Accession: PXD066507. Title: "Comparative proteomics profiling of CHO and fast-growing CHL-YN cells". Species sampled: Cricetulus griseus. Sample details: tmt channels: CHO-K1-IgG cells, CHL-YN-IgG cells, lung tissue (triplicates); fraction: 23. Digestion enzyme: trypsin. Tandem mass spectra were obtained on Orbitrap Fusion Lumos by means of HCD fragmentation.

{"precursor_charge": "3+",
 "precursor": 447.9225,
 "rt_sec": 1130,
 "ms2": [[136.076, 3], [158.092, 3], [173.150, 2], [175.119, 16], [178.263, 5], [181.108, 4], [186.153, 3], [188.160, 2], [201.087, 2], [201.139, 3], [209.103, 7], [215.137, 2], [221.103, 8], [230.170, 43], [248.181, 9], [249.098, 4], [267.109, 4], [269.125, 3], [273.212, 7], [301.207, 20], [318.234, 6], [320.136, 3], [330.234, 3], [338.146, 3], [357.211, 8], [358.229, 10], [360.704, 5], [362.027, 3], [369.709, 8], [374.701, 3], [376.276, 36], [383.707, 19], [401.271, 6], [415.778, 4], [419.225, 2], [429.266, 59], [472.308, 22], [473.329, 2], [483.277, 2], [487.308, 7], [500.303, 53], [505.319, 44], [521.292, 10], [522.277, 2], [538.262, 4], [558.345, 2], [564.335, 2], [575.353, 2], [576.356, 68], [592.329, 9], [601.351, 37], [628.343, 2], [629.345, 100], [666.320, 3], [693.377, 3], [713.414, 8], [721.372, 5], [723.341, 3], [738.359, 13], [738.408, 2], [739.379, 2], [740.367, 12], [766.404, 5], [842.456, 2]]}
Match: [TMT6plex]-AQAEHAEK[TMT6plex]
How sure: confident, 99%
Elemental formula: C52[13C]8H98N14[15N]2O18 | Monoisotopic mass: 1340.7454 Da | Mass error: +0.2 ppm | Share of listed intensity explained: 77% | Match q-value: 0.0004 | Precursor neutral mass: 1340.746 Da | Residues the ladder does not order: none
Fragment annotation:
629.345: b4+
576.356: y3+
429.266: b2+
500.303: b3+
505.319: y2+
230.170: cleaved tag
601.351: a4+
376.276: y1+
472.308: a3+
301.207: b1+
383.707: b5++
713.414: y4+
357.211: y4++
487.308: y2-H2O+
209.103: int. HA
273.212: a1+
401.271: a2+
766.404: b5+
181.108: int. HA-CO
267.109: int. EH
249.098: int. EH-H2O
320.136: int. AEH-H2O
338.146: int. AEH
374.701: b5-H2O++
201.087: int. AE
419.225: b6++
738.408: a5+
558.345: y3-H2O+
842.456: y5+
483.277: b3-NH3+